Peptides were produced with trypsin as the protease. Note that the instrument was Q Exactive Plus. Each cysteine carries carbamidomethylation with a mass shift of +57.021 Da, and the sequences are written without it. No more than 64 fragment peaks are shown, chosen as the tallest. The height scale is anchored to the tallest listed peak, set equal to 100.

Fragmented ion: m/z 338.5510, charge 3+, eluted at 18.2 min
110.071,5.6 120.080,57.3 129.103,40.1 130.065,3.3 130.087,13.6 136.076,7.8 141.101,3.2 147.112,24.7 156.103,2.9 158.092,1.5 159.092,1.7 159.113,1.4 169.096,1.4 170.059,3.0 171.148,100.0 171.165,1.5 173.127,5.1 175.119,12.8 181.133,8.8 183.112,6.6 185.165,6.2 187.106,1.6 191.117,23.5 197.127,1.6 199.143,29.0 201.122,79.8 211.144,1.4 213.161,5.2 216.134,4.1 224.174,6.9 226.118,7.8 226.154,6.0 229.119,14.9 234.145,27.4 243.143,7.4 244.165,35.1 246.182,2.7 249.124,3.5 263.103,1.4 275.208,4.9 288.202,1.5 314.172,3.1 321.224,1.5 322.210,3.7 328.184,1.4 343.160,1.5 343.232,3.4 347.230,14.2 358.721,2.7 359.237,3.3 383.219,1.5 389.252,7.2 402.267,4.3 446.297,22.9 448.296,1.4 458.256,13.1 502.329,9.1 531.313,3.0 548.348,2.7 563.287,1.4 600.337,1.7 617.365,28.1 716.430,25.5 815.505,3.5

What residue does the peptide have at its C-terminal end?
Lysine, i.e. K.

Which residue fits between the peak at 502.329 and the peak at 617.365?
Gap of 115.036 observed, consistent with residue mass 115.027 for aspartate (D).

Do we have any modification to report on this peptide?
No.

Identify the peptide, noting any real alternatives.
VVVVDLNKK
Assignment confidence: 0.99

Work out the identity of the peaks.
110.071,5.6[none] 120.080,57.3[none] 129.103,40.1[y1-18] 130.065,3.3[none] 130.087,13.6[y1-17] 136.076,7.8[none] 141.101,3.2[none] 147.112,24.7[y1] 156.103,2.9[none] 158.092,1.5[none] 159.092,1.7[none] 159.113,1.4[none] 169.096,1.4[none] 170.059,3.0[none] 171.148,100.0[a2] 171.165,1.5[none] 173.127,5.1[none] 175.119,12.8[none] 181.133,8.8[b2-18] 183.112,6.6[none] 185.165,6.2[none] 187.106,1.6[none] 191.117,23.5[none] 197.127,1.6[none] 199.143,29.0[b2] 201.122,79.8[none] 211.144,1.4[none] 213.161,5.2[none] 216.134,4.1[none] 224.174,6.9[none] 226.118,7.8[none] 226.154,6.0[none] 229.119,14.9[none] 234.145,27.4[none] 243.143,7.4[none] 244.165,35.1[none] 246.182,2.7[none] 249.124,3.5[none] 263.103,1.4[none] 275.208,4.9[y2] 288.202,1.5[none] 314.172,3.1[internal VVD] 321.224,1.5[none] 322.210,3.7[none] 328.184,1.4[none] 343.160,1.5[internal DLN] 343.232,3.4[none] 347.230,14.2[none] 358.721,2.7[y6^2] 359.237,3.3[none] 383.219,1.5[none] 389.252,7.2[y3] 402.267,4.3[none] 446.297,22.9[none] 448.296,1.4[none] 458.256,13.1[none] 502.329,9.1[y4] 531.313,3.0[none] 548.348,2.7[none] 563.287,1.4[none] 600.337,1.7[y5-17] 617.365,28.1[y5] 716.430,25.5[y6] 815.505,3.5[y7]

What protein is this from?
Probable inactive purple acid phosphatase 29 (PAP29, Q9FMK9), residues 340 to 348 (shared; other genes: 1).

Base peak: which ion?
The identity of the m/z 171.148 peak is a2: the first 2 residues (VV), charge 1+, minus CO.